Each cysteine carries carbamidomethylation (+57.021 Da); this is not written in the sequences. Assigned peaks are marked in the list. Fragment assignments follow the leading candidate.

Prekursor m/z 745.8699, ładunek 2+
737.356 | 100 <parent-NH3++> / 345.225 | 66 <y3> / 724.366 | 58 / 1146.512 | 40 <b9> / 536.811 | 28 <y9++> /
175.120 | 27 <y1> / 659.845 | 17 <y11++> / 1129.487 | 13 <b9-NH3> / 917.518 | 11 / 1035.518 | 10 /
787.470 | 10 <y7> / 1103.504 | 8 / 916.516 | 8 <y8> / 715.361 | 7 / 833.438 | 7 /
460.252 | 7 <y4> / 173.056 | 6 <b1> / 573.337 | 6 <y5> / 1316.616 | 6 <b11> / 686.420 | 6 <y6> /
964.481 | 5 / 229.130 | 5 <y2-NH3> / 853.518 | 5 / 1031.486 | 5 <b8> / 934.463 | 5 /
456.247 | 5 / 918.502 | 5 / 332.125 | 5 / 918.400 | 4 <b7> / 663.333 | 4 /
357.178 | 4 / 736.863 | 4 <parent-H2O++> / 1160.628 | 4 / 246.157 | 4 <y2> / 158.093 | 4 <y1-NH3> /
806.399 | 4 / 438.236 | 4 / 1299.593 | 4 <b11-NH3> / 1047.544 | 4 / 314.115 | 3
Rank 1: [Carbamyl]-EMDRETLIDVAR [strong]
PTMs: carbamylation on the N-terminus; Theoretical neutral mass: 1489.7195 Da; Precursor error: +3.9 ppm; Explained intensity: 70%; Bonds covered: 10 of 11; Neutral mass: 1489.725 Da; Order taken from the database: M2-D3

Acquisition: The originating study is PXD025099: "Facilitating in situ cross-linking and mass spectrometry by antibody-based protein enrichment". The sample originates from Homo sapiens. Sample conditions: treatment: no cross-linker; extract: anti-CCT antibody immunoprecipitation. The digesting enzyme was trypsin. The spectra come from Q Exactive HF, and fragmentation was by HCD.